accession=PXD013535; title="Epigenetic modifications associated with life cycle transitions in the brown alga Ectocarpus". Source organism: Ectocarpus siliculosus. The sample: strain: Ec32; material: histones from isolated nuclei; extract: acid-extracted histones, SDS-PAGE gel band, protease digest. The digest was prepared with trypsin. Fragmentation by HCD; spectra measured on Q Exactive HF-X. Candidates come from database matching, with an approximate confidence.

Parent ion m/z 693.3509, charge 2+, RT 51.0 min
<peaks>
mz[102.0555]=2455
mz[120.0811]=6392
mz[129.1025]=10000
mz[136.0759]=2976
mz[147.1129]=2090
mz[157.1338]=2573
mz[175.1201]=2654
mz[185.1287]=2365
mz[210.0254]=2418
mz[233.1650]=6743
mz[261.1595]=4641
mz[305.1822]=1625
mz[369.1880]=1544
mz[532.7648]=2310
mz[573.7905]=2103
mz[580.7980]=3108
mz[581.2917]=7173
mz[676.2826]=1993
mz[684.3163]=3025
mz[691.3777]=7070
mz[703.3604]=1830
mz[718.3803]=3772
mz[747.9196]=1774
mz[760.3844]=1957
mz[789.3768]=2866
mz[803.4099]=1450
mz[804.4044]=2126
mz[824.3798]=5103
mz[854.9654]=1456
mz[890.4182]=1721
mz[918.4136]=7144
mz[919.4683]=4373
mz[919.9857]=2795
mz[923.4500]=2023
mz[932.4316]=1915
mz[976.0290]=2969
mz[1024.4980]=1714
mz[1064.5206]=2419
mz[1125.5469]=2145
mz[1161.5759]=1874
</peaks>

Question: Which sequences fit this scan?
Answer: FLTTVGSM[Oxidation]DIASK
Estimated probability: 0.99

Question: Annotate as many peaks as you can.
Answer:
120.0811,immonium F
129.1025,y1-18
147.1129,y1
233.1650,a2
261.1595,b2
305.1822,y3
703.3604,y7-64
760.3844,y8-64
824.3798,y8
923.4500,y9
1024.4980,y10
1125.5469,y11

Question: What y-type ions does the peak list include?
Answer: y1, y3, y8, y9, y10 and y11.

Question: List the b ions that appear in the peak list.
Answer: b2.